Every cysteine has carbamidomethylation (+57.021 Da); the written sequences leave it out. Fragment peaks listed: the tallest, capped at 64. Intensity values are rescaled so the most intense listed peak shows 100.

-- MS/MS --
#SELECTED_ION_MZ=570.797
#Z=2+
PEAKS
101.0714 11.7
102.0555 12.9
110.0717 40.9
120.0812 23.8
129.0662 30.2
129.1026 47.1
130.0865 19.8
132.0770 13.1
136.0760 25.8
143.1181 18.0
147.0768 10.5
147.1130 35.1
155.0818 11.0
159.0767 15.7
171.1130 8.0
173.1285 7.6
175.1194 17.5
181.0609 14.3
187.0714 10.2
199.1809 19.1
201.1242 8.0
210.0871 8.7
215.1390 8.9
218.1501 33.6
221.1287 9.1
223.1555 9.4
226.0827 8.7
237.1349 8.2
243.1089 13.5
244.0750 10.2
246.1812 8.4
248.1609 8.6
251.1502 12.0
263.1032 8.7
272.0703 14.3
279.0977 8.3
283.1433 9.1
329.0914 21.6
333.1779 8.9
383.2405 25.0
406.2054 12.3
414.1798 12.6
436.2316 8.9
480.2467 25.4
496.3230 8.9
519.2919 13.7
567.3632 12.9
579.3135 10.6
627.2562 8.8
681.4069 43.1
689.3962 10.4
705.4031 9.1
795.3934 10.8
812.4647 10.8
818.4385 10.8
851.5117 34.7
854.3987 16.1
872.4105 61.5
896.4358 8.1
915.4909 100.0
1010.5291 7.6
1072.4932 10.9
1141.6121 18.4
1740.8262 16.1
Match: ECGINALHVK
Match confidence: high, 99%
Next best: none found
Modifications: only the fixed ones
Molecular formula: C48H81N15O15S
Theoretical neutral mass: 1139.5757 Da
Share of listed intensity explained: 31%
Protein match: Small ribosomal subunit protein uS11 (RPS14, P19800)
Observed mass: 1139.579 Da
Residues whose order the peaks leave open: E1-C2, G3-I4
Peak labels: y1 (147.1130); y2 (246.1812); y3 (383.2405); y4 (496.3230); y5 (567.3632); y6 (681.4069); y8 (851.5117); y1-H2O (129.1026); y1-NH3 (130.0865); b2-H2O (272.0703); b3-H2O (329.0914); b6-H2O (627.2562); a1 (102.0555); int(NALH) (436.2316); imm. H (110.0717)

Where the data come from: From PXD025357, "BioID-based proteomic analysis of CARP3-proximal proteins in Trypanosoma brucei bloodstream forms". The biological source of the sample is Trypanosoma brucei. The sample: material: cells; time: bloodstream form. Proteolysis: trypsin. Instrument = Q Exactive. These are deconvoluted peaks, so an ion of higher charge, the precursor included, can appear at its 1+ m/z.